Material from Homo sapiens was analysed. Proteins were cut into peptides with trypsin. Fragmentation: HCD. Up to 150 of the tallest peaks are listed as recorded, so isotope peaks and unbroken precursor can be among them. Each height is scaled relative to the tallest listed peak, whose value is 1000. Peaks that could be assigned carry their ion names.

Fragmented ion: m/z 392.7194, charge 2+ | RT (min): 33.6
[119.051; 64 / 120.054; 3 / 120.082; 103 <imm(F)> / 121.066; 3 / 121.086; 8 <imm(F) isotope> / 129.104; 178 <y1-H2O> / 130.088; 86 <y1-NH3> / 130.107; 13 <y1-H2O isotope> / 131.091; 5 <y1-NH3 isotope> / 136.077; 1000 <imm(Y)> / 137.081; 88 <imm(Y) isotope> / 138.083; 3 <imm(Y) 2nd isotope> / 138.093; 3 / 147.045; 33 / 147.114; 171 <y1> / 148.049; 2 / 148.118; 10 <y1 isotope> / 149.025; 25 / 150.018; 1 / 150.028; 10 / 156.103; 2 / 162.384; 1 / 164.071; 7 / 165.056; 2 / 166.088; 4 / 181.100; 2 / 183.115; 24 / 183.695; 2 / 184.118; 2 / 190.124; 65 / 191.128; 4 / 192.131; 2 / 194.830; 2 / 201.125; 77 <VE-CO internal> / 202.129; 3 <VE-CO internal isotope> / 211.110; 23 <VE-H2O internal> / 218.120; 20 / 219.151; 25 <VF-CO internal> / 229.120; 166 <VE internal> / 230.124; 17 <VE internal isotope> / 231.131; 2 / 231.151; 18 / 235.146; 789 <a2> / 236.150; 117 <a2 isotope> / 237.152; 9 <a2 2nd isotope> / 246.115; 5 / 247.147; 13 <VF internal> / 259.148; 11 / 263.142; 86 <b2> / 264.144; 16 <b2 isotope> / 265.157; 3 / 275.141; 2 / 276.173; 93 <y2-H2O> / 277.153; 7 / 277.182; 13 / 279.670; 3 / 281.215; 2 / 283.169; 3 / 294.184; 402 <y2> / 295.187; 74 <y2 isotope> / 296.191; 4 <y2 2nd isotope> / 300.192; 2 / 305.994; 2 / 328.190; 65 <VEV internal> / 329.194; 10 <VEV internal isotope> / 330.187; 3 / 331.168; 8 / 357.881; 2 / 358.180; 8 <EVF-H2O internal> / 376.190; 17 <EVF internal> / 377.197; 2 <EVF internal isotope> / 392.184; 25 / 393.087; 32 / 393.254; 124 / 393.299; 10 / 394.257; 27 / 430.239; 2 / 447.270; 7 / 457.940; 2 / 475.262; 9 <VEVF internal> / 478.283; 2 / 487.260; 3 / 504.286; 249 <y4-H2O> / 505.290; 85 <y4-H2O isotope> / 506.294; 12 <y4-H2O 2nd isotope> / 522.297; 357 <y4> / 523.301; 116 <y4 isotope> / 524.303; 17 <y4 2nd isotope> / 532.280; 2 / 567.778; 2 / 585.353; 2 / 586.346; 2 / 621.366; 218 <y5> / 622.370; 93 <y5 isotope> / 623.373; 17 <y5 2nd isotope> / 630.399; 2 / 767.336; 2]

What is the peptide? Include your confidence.
YVEVFK
Certainty: very likely

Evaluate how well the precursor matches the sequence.
Calc. m/z 392.7156, error +9.6 ppm.

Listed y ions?
y1, y2, y4 and y5.

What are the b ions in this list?
b2.

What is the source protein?
Heterogeneous nuclear ribonucleoprotein H (HNRNPH1, P31943), residues 82 to 87; the same sequence is also encoded elsewhere (other genes: 2).